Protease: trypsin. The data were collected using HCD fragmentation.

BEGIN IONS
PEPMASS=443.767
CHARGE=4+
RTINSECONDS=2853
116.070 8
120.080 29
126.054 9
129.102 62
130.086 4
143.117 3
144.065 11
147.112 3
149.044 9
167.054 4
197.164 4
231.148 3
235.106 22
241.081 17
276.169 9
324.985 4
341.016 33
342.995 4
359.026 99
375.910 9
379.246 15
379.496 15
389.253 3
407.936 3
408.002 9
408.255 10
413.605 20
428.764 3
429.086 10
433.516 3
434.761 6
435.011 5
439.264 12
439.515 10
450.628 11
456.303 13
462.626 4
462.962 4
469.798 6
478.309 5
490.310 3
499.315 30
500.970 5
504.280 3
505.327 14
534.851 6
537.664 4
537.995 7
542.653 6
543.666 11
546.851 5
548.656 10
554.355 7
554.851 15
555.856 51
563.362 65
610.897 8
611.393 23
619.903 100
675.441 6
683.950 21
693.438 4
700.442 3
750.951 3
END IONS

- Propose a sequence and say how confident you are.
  {"(ac)-TDFKLGIVRLGRVAGK": "99%"}

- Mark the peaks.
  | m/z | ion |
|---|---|
| 116.07 | a1 |
| 120.08 | imm F |
| 129.10 | y1-H2O |
| 130.09 | y1-NH3 |
| 144.07 | b1 |
| 147.11 | y1 |
| 241.08 | b2-H2O |
| 276.17 | int. FK |
| 375.91 | y11+++ |
| 379.25 | y14++++ |
| 379.50 | y14++++ isotope |
| 389.25 | int. FKL |
| 408.00 | y15++++ |
| 408.26 | y15++++ isotope |
| 413.61 | y12+++ |
| 439.26 | prec-H2O++++ |
| 439.52 | prec-NH3++++ |
| 456.30 | y13+++ |
| 469.80 | y9-NH3++ |
| 478.31 | y9++ |
| 504.28 | int. DFKL |
| 505.33 | y14+++ |
| 534.85 | y10++ |
| 542.65 | b15+++ |
| 543.67 | y15+++ |
| 554.85 | y11-NH3++ |
| 563.36 | y11++ |
| 611.39 | y12-NH3++ |
| 619.90 | y12++ |
| 675.44 | y13-NH3++ |
| 683.95 | y13++ |
| 700.44 | y7 |